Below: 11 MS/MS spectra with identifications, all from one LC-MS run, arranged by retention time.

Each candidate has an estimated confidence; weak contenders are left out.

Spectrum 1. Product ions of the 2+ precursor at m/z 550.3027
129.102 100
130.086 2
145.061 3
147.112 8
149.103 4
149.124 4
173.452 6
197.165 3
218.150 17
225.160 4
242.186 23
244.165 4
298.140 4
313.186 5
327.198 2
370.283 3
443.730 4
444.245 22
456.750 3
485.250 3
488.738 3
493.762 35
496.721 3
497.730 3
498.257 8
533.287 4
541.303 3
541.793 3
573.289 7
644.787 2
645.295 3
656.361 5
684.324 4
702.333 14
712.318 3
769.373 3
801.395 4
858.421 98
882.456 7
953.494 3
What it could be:
1. LKGVEEPEAK	0.99
Theoretical neutral mass: 1098.5921 Da
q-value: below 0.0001
Observed mass: 1098.591 Da
Fragment annotation:
129.102 y1-H2O
130.086 y1-NH3
147.112 y1
218.150 y2
225.160 b2-NH3
242.186 b2
298.140 internal-PEA
444.245 y4
485.250 y9-NH3 2+
493.762 y9 2+
541.303 precursor-H2O 2+
541.793 precursor-NH3 2+
573.289 y5
656.361 b6
684.324 y6-H2O
702.333 y6
801.395 y7
858.421 y8
882.456 b8
953.494 b9

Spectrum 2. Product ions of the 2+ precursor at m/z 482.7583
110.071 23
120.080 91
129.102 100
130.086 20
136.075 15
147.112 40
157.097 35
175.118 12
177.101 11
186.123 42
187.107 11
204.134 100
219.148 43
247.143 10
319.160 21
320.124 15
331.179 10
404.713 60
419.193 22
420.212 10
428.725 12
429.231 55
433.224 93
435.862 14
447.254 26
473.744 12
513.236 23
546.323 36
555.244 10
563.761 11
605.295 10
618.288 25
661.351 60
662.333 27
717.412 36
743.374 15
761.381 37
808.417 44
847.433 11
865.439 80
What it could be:
1. VGFDVKDGK	0.99
Theoretical neutral mass: 963.5025 Da
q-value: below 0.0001
Observed mass: 963.502 Da
Fragment annotation:
120.080 F immonium
129.102 a2
130.086 y1-NH3
147.112 y1
157.097 b2
186.123 y2-H2O
187.107 y2-NH3
204.134 y2
319.160 y3
320.124 internal-GFD
331.179 y6 2+
404.713 y7 2+
419.193 b4
433.224 y8 2+
447.254 y4
546.323 y5
661.351 y6
743.374 b7-H2O
761.381 b7
808.417 y7
847.433 y8-H2O
865.439 y8

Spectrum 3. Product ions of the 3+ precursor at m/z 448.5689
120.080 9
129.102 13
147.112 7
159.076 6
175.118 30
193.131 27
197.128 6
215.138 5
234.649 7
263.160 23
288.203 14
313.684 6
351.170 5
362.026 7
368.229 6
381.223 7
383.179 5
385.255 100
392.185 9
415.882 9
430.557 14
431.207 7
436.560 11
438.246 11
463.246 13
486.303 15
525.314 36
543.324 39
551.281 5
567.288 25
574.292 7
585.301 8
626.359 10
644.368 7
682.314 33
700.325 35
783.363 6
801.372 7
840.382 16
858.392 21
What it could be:
1. ELRGEDTGTPLR	0.99
Theoretical neutral mass: 1342.6841 Da
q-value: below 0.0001
Observed mass: 1342.685 Da
Fragment annotation:
159.076 internal-TG
175.118 y1
193.131 y3 2+
215.138 a2
234.649 y4-H2O 2+
263.160 y5-H2O 2+
288.203 y2
313.684 y6-H2O 2+
368.229 y3-NH3
381.223 b3-H2O
385.255 y3
392.185 b7-H2O 2+
438.246 b4-H2O
486.303 y4
525.314 y5-H2O
543.324 y5
551.281 y10 2+
567.288 b5-H2O
585.301 b5
626.359 y6-H2O
644.368 y6
682.314 b6-H2O
700.325 b6
783.363 b7-H2O
801.372 b7
840.382 b8-H2O
858.392 b8

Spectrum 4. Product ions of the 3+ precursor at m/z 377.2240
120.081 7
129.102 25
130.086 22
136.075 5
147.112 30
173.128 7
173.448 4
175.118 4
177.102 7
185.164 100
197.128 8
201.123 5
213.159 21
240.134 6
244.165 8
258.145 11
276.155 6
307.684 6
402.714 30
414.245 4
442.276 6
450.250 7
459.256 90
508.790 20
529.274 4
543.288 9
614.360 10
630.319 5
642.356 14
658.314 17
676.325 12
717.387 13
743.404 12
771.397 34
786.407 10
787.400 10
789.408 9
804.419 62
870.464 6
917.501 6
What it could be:
1. LVLSGREVEK	0.99
Theoretical neutral mass: 1128.6503 Da
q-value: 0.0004
Observed mass: 1128.650 Da
Fragment annotation:
129.102 y1-H2O
130.086 y1-NH3
147.112 y1
173.128 internal-LS-CO
185.164 a2
201.123 internal-LS
213.159 b2
258.145 y2-H2O
276.155 y2
402.714 y7 2+
414.245 internal-LSGR
450.250 y8-H2O 2+
459.256 y8 2+
508.790 y9 2+
642.356 y5-H2O
717.387 y6
786.407 y7-H2O
787.400 y7-NH3
804.419 y7
917.501 y8

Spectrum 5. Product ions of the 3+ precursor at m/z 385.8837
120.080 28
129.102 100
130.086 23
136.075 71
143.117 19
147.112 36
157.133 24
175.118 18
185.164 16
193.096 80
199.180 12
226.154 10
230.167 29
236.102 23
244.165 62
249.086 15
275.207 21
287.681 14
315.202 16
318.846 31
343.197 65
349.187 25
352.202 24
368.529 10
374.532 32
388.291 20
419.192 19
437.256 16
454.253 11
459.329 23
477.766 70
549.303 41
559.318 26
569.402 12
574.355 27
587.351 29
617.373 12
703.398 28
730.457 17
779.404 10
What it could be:
1. NPAGIEDALKK	0.99
Theoretical neutral mass: 1154.6295 Da
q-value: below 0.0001
Observed mass: 1154.629 Da
Fragment annotation:
129.102 y1-H2O
130.086 y1-NH3
147.112 y1
230.167 y4 2+
275.207 y2
287.681 y5 2+
343.197 y6-H2O 2+
352.202 y6 2+
388.291 y3
437.256 y8 2+
459.329 y4
574.355 y5
703.398 y6

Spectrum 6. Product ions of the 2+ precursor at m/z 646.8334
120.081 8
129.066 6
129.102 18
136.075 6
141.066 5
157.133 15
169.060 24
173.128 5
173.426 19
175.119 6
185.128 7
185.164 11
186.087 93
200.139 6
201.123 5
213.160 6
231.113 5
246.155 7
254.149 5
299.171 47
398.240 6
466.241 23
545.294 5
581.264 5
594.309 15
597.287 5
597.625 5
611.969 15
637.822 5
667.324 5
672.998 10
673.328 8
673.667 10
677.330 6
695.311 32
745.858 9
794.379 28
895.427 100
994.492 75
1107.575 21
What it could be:
1. GQIVTVNDGYAR	0.99
Theoretical neutral mass: 1291.6521 Da
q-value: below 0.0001
Observed mass: 1291.652 Da
Fragment annotation:
136.075 Y immonium
169.060 b2-NH3
173.128 internal-VT-CO
175.119 y1
185.164 internal-IV-CO
186.087 b2
201.123 internal-VT
213.160 internal-IV
246.155 y2
299.171 b3
398.240 b4
466.241 y4
581.264 y5
637.822 precursor-H2O 2+
695.311 y6
794.379 y7
895.427 y8
994.492 y9
1107.575 y10

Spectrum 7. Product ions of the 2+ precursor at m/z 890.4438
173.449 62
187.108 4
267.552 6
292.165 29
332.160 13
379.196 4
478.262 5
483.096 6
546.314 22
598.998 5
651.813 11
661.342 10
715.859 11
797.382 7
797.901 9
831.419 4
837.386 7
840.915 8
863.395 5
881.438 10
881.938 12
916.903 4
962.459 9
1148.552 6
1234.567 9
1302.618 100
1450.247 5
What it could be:
1. VSYKPGWVSDDKGWR	0.99
Theoretical neutral mass: 1778.8740 Da
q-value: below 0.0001
Observed mass: 1778.873 Da
Fragment annotation:
187.108 b2
292.165 internal-YK
332.160 b3-H2O
379.196 internal-SYK
478.262 b4
546.314 y4
651.813 y11 2+
661.342 y5
715.859 y12 2+
797.382 y13 2+
840.915 y14 2+
863.395 y7
881.438 precursor-H2O 2+
881.938 precursor-NH3 2+
962.459 y8
1148.552 y9
1234.567 b11
1302.618 y11

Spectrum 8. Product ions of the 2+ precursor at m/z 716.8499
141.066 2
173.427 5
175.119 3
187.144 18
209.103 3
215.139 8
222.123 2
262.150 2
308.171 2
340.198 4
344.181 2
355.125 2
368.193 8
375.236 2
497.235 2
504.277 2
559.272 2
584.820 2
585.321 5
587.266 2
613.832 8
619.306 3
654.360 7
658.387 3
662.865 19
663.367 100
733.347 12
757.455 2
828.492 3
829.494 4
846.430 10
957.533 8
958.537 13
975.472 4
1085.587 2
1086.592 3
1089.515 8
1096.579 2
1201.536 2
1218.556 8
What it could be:
1. TLENEINDELSR	0.99
Theoretical neutral mass: 1431.6842 Da
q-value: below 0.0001
Observed mass: 1431.685 Da
Fragment annotation:
175.119 y1
187.144 a2
215.139 b2
262.150 y2
344.181 b3
375.236 y3
504.277 y4
559.272 a5
587.266 b5
619.306 y5
733.347 y6
846.430 y7
975.472 y8
1089.515 y9
1201.536 y10-NH3
1218.556 y10

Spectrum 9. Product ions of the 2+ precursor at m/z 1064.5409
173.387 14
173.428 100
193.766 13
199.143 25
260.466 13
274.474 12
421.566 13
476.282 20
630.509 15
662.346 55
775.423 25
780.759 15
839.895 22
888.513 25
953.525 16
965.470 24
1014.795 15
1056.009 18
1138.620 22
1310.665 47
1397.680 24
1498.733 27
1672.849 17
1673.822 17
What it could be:
1. VVIGSSSTSGDSYLIADTVTR	0.90
Theoretical neutral mass: 2127.0695 Da
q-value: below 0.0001
Observed mass: 2127.067 Da
Fragment annotation:
199.143 b2
476.282 y4
662.346 y6
775.423 y7
888.513 y8
965.470 y19 2+
1138.620 y10
1310.665 y12
1397.680 y13
1498.733 y14

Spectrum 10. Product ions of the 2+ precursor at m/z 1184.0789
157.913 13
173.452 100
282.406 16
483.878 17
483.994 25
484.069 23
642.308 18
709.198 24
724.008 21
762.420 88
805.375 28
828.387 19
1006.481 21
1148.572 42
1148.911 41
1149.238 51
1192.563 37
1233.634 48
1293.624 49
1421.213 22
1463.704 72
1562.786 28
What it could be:
1. GVAEGEYVVGLTWEDPAANYVK	0.90
Theoretical neutral mass: 2366.1430 Da
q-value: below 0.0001
Observed mass: 2366.143 Da
Fragment annotation:
762.420 y7
805.375 b8
1006.481 y9
1192.563 y10
1293.624 y11
1463.704 y13
1562.786 y14

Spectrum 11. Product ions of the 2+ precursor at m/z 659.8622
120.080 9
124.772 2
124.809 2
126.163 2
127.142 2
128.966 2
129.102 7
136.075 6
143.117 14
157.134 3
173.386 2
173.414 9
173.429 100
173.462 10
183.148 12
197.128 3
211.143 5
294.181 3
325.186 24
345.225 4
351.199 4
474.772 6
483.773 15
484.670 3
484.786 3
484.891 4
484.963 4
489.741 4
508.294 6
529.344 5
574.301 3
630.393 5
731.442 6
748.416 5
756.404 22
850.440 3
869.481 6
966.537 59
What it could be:
1. [Gln->pyro-Glu]-QAGIPLTFYGIR	0.90
Theoretical neutral mass: 1317.7081 Da
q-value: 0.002
Observed mass: 1317.710 Da
Fragment annotation:
120.080 F immonium
136.075 Y immonium
345.225 y3
474.772 y8-H2O 2+
483.773 y8 2+
508.294 y4
756.404 y6
869.481 y7
966.537 y8

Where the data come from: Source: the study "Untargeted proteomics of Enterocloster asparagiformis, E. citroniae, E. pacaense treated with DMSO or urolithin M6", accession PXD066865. Conditions of this sample: material: cell lysate; treatment: vehicle (DMSO); time: 4 h. Peptides were generated by digestion with trypsin. The instrument in this experiment was Orbitrap Fusion.